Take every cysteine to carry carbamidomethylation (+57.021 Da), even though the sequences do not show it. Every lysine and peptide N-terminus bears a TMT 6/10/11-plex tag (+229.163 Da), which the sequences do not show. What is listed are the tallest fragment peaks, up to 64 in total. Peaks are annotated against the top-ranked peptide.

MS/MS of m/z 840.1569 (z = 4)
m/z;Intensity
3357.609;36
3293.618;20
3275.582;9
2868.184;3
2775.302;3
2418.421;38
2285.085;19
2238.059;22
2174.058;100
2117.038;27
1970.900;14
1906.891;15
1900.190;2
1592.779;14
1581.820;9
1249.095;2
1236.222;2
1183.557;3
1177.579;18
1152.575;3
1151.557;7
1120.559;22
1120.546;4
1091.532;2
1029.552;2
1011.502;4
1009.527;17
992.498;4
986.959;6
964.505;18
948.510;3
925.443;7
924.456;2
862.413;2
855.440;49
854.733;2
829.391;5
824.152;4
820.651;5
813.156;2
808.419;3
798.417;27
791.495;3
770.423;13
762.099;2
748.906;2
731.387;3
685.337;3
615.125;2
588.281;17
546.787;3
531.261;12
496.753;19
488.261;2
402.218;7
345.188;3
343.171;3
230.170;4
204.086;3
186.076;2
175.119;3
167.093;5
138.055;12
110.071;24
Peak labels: 175.119 y1 +R, 1970.900 y20, 2238.059 y23 +GPI, 1183.557 y24^2 +Q, 402.218 b2 +GD, 531.261 b3 +E, 588.281 b4 +G, 685.337 b5 +P, 798.417 b6 +I, 855.440 b7 +G, 992.498 b8 +H, 496.753 b8^2, 1120.559 b9 +Q, 1177.579 b10 +G, 1592.779 y17-64, 1906.891 y20-64, 2117.038 y22-64, 2174.058 y23-64, 1151.557 y24-64^2, 770.423 a6, 964.505 a8, 824.152 parent-64^4, 3357.609 parent, 110.071 immonium H, 230.170 cleaved tag
Interpretation: GDEGPIGHQGPIGQEGAPGRPGS(ph)PGLPGM(ox)PGR (high); or GDEGPIGHQGPIGQEGAPGRPGS(ph)PGLPGMP(ox)GR (very low)
The fragments leave the site open.
Modifications: phosphorylation on S23 and oxidation on M29 | Elemental formula: C136[13C]4H223N43[15N]O48PS | Calculated monoisotopic mass: 3356.5924 Da | Error: +1.8 ppm | Bonds covered: 11 of 31 | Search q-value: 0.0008 | Taxon: Homo sapiens | Stretches of unproven order: G1-D2, P11-I12, G13-G31

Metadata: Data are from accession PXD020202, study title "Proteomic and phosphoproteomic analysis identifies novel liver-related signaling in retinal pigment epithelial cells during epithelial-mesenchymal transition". The sample was obtained from Homo sapiens. Recorded for this sample: strain: hiPSC-derived retinal pigment epithelium (from IMR-90 fibroblast iPSCs); material: cells. Digest: trypsin. The instrument was Q Exactive. Note that fragments of known charge are reported as if singly charged.